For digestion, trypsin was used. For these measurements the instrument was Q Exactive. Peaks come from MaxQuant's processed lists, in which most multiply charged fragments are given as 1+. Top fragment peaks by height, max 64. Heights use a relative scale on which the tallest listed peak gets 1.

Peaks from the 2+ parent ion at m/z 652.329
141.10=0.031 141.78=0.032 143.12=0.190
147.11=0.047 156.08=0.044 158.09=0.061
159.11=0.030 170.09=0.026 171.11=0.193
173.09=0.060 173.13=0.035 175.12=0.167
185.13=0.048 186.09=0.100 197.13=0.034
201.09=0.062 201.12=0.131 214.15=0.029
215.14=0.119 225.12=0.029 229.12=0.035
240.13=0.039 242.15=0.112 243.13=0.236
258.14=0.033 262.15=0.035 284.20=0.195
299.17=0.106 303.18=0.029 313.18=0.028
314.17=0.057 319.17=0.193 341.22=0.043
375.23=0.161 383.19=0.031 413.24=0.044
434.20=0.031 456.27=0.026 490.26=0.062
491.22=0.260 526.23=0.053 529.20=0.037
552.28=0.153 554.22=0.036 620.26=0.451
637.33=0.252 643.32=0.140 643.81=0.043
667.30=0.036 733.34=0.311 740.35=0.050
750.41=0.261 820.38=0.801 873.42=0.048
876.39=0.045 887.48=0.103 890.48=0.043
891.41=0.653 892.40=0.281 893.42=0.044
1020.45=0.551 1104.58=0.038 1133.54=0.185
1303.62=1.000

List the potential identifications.
GILEASLEGDSGR (0.99)

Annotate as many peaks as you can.
m/z 143.12: a2
m/z 158.09: y1-NH3
m/z 171.11: b2
m/z 173.09: int. EA-CO
m/z 173.13: int. SL-CO
m/z 175.12: y1
m/z 201.09: int. EA
m/z 201.12: int. SL
m/z 215.14: int. LE-CO
m/z 225.12: int. LE-H2O
m/z 243.13: int. LE
m/z 284.20: b3
m/z 314.17: int. LEA
m/z 319.17: y3
m/z 413.24: b4
m/z 434.20: y4
m/z 491.22: y5
m/z 620.26: y6
m/z 643.32: prec-H2O^2
m/z 643.81: prec-NH3^2
m/z 733.34: y7
m/z 820.38: y8
m/z 891.41: y9
m/z 1020.45: y10
m/z 1133.54: y11

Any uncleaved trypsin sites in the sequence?
Missed sites: 0.